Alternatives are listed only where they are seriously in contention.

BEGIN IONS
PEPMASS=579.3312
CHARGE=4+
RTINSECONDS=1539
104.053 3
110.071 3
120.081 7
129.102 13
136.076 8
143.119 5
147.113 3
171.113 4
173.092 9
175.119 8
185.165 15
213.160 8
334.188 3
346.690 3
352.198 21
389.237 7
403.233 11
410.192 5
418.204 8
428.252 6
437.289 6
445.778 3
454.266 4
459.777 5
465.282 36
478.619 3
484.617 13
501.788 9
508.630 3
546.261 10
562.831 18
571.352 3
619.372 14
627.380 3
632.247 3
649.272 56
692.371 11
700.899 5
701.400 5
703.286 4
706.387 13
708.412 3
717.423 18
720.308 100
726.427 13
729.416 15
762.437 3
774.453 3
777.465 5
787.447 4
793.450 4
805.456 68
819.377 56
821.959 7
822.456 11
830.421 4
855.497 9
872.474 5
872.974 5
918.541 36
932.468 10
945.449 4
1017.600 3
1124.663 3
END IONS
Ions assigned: {"y1 +K": 147.113, "y10": 1124.663, "y10²⁺": 562.831, "y11²⁺ +I": 619.372, "y12²⁺ +Y": 700.899, "y13²⁺ +G": 729.416, "y15²⁺ +GA": 793.450, "y16²⁺ +G": 821.959, "y17²⁺ +T": 872.474, "y1-H2O": 129.102, "immonium M": 104.053, "immonium H": 110.071, "immonium Y": 136.076, "y12²⁺ isotope": 701.400, "y16²⁺ isotope": 822.456, "y17²⁺ isotope": 872.974}
Hits:
#1 MKVLVTGGAGYIGSHTVRQLVK (confidence 90%)
Modified residues: none | Chemical formula: C103H176N30O28S | Calculated monoisotopic mass: 2313.2991 Da | Error: -1.5 ppm | Intensity explained: 16% | Bond coverage: 8 of 21 | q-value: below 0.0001 | Species: Akkermansia muciniphila
Likely co-fragmented peptide: ITHIPSGVIVACQNER (3+, m/z 579.64): y1 175.119, b3 352.198, y3 418.204, b4 465.282, y4 546.261, y5 649.272, b7 706.387, y6 720.308, b8 805.456, y7 819.377, b9 918.541, y8 932.468

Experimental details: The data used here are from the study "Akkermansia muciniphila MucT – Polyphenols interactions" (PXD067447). Origin (species): Akkermansia muciniphila ATCC BAA-835. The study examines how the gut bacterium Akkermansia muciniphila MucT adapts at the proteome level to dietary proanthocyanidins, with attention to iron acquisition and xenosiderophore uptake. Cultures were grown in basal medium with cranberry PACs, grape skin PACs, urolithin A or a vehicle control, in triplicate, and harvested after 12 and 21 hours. Protease used: trypsin. How were the spectra acquired? On Orbitrap Exploris 480, using HCD.